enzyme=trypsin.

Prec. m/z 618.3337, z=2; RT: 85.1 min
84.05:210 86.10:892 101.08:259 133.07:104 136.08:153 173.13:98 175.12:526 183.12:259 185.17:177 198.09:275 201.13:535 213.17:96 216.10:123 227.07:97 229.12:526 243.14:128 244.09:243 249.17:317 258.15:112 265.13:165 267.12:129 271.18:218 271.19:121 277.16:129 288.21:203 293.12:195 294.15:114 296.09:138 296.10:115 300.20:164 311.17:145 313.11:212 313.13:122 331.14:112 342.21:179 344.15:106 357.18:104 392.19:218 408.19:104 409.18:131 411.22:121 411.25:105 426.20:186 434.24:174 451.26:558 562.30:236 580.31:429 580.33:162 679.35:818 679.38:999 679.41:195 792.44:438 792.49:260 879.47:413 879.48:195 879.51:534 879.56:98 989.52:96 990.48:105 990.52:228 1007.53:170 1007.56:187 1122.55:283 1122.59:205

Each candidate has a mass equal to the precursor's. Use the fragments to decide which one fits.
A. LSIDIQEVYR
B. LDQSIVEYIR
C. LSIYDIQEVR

B
In terms of matched b and y ions, the counts are 3 for A, 11 for B and 3 for C.

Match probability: 99%
Fragment matches: 175.12 [y(1)]; 201.13 [a(2)]; 229.12 [b(2)]; 271.18 [y(2)-NH3]; 288.21 [y(2)]; 300.20 [SIV internal]; 357.18 [b(3)]; 392.19 [VEY internal]; 426.20 [b(4)-H2O]; 434.24 [y(3)-NH3]; 451.26 [y(3)]; 562.30 [y(4)-H2O]; 580.31 [y(4)]; 679.38 [y(5)]; 792.44 [y(6)]; 879.48 [y(7)]; 989.52 [y(8)-H2O]; 990.52 [y(8)-NH3]; 1007.56 [y(8)]; 1122.59 [y(9)]